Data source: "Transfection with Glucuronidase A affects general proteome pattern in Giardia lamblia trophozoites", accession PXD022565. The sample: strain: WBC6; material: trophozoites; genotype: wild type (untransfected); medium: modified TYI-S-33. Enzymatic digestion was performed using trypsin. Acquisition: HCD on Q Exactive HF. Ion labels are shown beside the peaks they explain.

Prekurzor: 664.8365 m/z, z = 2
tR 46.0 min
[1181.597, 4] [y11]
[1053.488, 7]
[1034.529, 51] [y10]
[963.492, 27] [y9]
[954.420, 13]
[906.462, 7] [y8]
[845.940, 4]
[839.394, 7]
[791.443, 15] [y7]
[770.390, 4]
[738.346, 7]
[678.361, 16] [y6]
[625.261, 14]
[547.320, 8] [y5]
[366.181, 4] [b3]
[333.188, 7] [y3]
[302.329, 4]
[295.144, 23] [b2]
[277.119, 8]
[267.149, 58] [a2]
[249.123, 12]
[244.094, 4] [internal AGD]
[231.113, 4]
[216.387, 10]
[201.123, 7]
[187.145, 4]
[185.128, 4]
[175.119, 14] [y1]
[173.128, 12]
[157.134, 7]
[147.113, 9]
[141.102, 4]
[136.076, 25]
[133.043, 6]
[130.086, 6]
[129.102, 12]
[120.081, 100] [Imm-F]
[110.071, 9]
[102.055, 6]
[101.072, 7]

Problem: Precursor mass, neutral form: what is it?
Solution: It comes to 1327.658 Da, via (m/z − 1.00728) × 2.

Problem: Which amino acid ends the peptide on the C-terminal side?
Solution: Arginine (R).

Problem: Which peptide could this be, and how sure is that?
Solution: FFAGDIMTLGTR
Confidence in the match: confident, 99%
Next best: n/a

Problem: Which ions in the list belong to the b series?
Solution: b2 and b3.

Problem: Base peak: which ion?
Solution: m/z 120.081 is identified as Imm-F, representing the immonium ion of phenylalanine.

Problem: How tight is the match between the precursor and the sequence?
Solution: Using the theoretical m/z of 664.8370, one obtains an error of -0.8 ppm.